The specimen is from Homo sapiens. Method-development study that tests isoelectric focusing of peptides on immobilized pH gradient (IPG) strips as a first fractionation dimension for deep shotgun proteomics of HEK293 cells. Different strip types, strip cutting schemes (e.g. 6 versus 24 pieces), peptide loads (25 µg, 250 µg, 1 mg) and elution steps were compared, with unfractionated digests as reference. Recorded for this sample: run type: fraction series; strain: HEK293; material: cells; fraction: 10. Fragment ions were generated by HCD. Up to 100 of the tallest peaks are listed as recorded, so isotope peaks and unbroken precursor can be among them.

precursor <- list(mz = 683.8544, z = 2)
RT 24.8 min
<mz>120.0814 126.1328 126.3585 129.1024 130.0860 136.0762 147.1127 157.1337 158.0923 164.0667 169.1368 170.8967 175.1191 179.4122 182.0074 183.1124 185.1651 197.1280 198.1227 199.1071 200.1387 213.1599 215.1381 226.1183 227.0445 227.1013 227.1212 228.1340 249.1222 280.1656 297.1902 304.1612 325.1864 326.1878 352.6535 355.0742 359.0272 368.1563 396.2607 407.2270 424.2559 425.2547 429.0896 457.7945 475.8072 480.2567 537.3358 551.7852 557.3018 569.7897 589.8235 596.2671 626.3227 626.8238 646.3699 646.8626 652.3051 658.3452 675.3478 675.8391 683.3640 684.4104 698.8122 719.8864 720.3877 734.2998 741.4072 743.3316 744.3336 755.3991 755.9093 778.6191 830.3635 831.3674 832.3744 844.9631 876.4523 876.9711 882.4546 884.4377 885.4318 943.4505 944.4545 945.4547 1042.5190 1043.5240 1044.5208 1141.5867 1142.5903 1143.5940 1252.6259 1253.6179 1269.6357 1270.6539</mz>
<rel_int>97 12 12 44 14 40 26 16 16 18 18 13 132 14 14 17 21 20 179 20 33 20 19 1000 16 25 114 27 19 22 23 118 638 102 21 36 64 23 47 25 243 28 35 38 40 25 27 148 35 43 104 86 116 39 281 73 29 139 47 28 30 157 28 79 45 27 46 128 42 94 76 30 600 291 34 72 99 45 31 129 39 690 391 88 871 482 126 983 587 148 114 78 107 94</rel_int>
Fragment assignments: F immonium 120.0814, Y immonium 136.0762, y1-NH3 158.0923, y1 175.1191, int VI-CO 185.1651, a2 198.1227, int QV-CO 200.1387, int VI 213.1599, b2 226.1183, b2 iso1 227.1212, int QV 228.1340, a3 297.1902, y2 304.1612, b3 325.1864, b3 iso1 326.1878, a4 396.2607, b4-NH3 407.2270, b4 424.2559, b5 537.3358, y4 596.2671, y10-H2O++ 626.3227, y10-H2O++ iso1 626.8238, y5 743.3316, y5 iso1 744.3336, y6 830.3635, y6 iso1 831.3674, y6 iso2 832.3744, y7 943.4505, y7 iso1 944.4545, y7 iso2 945.4547, y8 1042.5190, y8 iso1 1043.5240, y8 iso2 1044.5208, y9 1141.5867, y9 iso1 1142.5903, y9 iso2 1143.5940, y10-NH3 1252.6259, y10 1269.6357
Potential peptides: {"PQVVISFYEER": "99%"}
PTMs: none
Calculated mass: 1365.6929 Da
Matched intensity: 76%
Bonds covered: 9 of 10
Protein match: Chromobox protein homolog 1 (CBX1, P83916)
Measured neutral mass: 1365.694 Da